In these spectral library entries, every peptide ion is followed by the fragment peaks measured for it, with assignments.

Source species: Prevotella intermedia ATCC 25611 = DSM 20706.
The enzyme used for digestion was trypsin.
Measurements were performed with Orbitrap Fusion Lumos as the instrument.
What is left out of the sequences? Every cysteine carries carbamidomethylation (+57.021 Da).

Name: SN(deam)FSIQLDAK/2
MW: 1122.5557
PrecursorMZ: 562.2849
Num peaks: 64
86.096 6 imm. L/I
101.071 2 imm. Q
105.066 2
120.081 54 imm. F
129.102 7 y1-H2O
130.086 3 y1-NH3
136.076 4
147.113 8 y1
157.061 4
173.128 3
185.056 3 b2-H2O
200.139 2 y2-H2O
201.123 4 y2-NH3
203.066 33 b2
207.113 3 internal FS-CO
217.097 3 internal FS-H2O
218.150 23 y2
235.108 24 internal FS
242.150 5 internal IQ
249.160 2
263.103 5 internal N(deam)F
304.129 8
305.113 2
322.140 38 a3
329.182 12 internal SIQ
332.124 7 b3-H2O
333.177 16 y3
339.167 3
340.150 2
350.135 10 b3
357.177 6 internal QLD
373.151 2
374.135 2
391.161 5
401.146 4
409.172 2 a4
419.156 7 b4-H2O
428.214 3 internal QLDA
437.168 2 b4
442.266 3 internal SIQL
445.207 2
446.261 18 y4
471.129 2
498.141 2
499.124 5
504.247 2
509.763 2 y9-H2O^2
514.229 2
522.257 2
532.241 2 b5-H2O
556.309 7 y5-H2O
557.294 14 y5-NH3
574.320 26 y5
610.320 2
628.330 2
687.404 29 y6
756.424 3 y7-H2O
757.414 2 y7-NH3
774.435 100 y7
807.399 2
903.497 2 y8-H2O
921.504 14 y8
1010.487 2
1036.528 4 y9
Reliability: 99%